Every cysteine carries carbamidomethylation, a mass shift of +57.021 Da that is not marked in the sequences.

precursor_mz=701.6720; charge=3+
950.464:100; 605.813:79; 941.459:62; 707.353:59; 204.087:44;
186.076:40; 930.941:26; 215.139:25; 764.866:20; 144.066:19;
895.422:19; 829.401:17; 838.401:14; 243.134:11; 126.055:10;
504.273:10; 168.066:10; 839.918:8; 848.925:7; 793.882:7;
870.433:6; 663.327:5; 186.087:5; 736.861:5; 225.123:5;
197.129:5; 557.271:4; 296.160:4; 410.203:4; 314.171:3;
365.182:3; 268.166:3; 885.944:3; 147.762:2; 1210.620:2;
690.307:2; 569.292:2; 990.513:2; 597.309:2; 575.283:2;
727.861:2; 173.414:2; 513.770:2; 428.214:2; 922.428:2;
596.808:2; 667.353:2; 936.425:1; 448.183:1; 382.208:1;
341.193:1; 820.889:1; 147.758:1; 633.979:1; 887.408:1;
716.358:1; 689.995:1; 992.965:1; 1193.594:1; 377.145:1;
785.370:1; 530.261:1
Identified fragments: y5+ 716.358, y7+ 870.433, y8++ 513.770, y10++ 707.353, y11++ 764.866, y12++ 838.401, y13++ 895.422, y14++ 930.941, b2+ 243.134, b3+ 314.171, b4+ 428.214, b5+ 575.283, b6+ 690.307, y12-H2O++ 829.401, y14-NH3++ 922.428, b2-H2O+ 225.123, b3-H2O+ 296.160, b4-H2O+ 410.203, b5-H2O+ 557.271, a2+ 215.139, int NFD 377.145, int ANFD 448.183
Candidates, best first:
1) ELANFDPS[HexNAc]RPGPPS[HexNAc]GR | 60%
2) something else | 40%
Measured neutral mass: 2101.994 Da

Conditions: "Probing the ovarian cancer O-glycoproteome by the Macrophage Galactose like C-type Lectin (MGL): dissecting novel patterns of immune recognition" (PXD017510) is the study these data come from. Sampled organism(s): Homo sapiens. The study probes the ovarian cancer O-glycoproteome for Tn-carrying glycopeptides that bind the dendritic cell lectin MGL, using lectin weak affinity chromatography with MGL or VVA on glycoengineered ovarian cancer cells (COSMC knockout SimpleCells) and tumor tissues. These runs are VVA-enriched glycopeptides from total cell lysate or secretome of two ovarian cancer cell lines. Sample details: strain: OVCAR-3; material: secretome (conditioned culture medium); genotype: COSMC knockout (SimpleCell); medium: RPMI 1640 with 10% fetal calf serum; health: ovarian cancer; extract: VVA lectin weak affinity chromatography Tn-glycopeptide enrichment. Peptides were generated by digestion with trypsin. Instrument: Orbitrap Fusion, HCD.